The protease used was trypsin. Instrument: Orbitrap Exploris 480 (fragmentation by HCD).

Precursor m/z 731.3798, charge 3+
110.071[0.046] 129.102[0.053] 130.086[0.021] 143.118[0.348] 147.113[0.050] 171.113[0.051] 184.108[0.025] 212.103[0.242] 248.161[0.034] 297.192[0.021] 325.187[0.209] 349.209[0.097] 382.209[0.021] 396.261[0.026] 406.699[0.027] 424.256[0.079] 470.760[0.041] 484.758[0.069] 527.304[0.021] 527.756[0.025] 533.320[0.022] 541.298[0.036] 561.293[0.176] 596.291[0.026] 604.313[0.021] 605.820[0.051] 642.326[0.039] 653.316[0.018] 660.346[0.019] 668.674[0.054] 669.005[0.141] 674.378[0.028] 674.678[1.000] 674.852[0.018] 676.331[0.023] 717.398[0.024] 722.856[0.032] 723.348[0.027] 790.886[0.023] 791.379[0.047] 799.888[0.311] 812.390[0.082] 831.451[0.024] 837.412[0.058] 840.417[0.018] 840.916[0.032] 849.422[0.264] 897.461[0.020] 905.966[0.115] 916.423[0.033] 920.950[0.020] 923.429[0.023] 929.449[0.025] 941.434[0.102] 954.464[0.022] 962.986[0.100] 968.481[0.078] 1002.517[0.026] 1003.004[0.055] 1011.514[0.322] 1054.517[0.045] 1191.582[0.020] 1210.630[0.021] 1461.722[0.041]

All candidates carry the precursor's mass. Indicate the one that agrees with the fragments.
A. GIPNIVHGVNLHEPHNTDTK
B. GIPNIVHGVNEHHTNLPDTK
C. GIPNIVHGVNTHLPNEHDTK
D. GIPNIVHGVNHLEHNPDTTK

GIPNIVHGVNHLEHNPDTTK, listed as D. Ion matches (b and y): 16 for A, 13 for B, 13 for C and 19 for D.

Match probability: 99%
Labelled peaks: [(674.678, "y18^3"), (143.118, "a2"), (1011.514, "y18^2"), (799.888, "y14^2"), (849.422, "y15^2"), (212.103, "int(PN)"), (325.187, "int(IPN)"), (561.293, "y5"), (905.966, "y16^2"), (941.434, "y8"), (962.986, "y17^2"), (349.209, "y3"), (812.390, "y7"), (424.256, "int(PNIV)"), (1003.004, "y18-17^2"), (129.102, "y1-18"), (171.113, "b2"), (147.113, "y1"), (791.379, "y14-17^2"), (110.071, "Imm-H"), (1054.517, "y9"), (1461.722, "y13"), (642.326, "y17^3"), (248.161, "y2"), (840.916, "y15-17^2"), (406.699, "y7^2"), (596.291, "y10^2"), (184.108, "int(PN-28)"), (923.429, "y8-18"), (790.886, "y14-18^2"), (954.464, "y17-17^2"), (130.086, "y1-17"), (382.209, "b4"), (1191.582, "y10"), (653.316, "y11^2"), (840.417, "y15-18^2")]